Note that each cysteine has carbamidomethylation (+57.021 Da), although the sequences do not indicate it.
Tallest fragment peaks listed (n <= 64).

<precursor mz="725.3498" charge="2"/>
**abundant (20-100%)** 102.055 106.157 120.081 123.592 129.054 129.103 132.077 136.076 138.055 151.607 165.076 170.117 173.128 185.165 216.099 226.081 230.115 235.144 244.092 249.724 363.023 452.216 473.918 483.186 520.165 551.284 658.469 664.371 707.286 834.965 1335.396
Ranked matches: {"NENGEELLVMSSK": "fairly confident, 90%"}
Molecular formula: C59H100N16O24S
Monoisotopic mass: 1448.6817 Da
Order taken from the database: N1-E2, N3-L7, M10-K13
Ion assignments: 102.055 (E immonium); 129.103 (y1-18); 216.099 (a2); 226.081 (b2-18); 244.092 (b2); 452.216 (y4); 551.284 (y5); 664.371 (y6)

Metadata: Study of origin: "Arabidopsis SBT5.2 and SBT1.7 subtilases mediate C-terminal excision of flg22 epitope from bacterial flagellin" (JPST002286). The sample: organism: Arabidopsis thaliana; strain: Columbia; material: native 2D gel piece of submerged culture medium; genotype: wild type; medium: B5 liquid medium with 1% sucrose; extract: in-gel Lys-C/trypsin digest; in-gel activity: highest active spot. Cleavage enzyme: trypsin. Spectra were recorded on Q Exactive using HCD fragmentation.